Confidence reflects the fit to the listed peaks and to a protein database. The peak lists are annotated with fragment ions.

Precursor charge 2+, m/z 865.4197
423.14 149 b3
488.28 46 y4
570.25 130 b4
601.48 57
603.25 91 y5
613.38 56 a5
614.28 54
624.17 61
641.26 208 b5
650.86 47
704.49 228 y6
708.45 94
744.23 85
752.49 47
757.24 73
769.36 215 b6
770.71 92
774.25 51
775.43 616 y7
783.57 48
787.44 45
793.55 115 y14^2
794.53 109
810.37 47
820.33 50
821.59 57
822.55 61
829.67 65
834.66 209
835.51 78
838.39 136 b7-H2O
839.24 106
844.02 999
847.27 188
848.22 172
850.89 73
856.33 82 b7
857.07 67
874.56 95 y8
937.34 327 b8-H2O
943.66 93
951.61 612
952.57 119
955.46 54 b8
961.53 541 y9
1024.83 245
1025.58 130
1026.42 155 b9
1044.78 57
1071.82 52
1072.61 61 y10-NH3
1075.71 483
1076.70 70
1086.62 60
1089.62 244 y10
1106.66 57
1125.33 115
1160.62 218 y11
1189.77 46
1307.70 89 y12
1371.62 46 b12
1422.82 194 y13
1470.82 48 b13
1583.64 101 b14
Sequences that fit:
  [Carbamidomethyl]-SYDFAQSVATDEVLK (70%)

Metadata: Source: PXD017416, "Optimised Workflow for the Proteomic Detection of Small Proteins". This sample is of Bacillus subtilis subsp. subtilis str. 168 origin. Conditions of this sample: strain: 168 trp+; material: cells; extract: Lys-C digest; method: LTQ Orbitrap Elite, CID. These are CID spectra. Fragment masses are of low resolution, good to about 0.5 m/z.